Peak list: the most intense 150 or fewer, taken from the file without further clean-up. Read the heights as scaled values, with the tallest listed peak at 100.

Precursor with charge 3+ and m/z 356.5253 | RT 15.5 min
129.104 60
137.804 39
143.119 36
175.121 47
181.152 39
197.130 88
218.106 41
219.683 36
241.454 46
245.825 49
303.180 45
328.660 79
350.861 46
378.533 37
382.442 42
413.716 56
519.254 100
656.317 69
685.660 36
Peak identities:
y4	519.254
y5(2+)	328.660
y5	656.317
y7(2+)	413.716
y1	175.121
y2	303.180
Rank 1: QLAVHSEQR (confidence 0.99)
Molecular formula: C44H74N16O15
Precursor error: +2.0 ppm
Share of listed intensity explained: 40%
Source protein: Ribosome-binding protein 1-like isoform X1 (LOC113504836, A0A7E5WSG9)
Measured neutral mass: 1066.554 Da

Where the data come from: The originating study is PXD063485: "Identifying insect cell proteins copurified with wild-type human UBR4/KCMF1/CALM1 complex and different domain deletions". Organism of origin: Trichoplusia ni. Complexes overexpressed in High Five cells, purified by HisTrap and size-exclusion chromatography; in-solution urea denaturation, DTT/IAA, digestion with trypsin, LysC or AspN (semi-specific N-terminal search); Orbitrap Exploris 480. Conditions of this sample: strain: High Five cells; material: purified recombinant human UBR4/KCMF1/CALM1 complex with copurified insect proteins; extract: HisTrap affinity and size-exclusion purification. The digest was prepared with trypsin. The mass spectrometer used was Orbitrap Exploris 480, with HCD as the fragmentation method.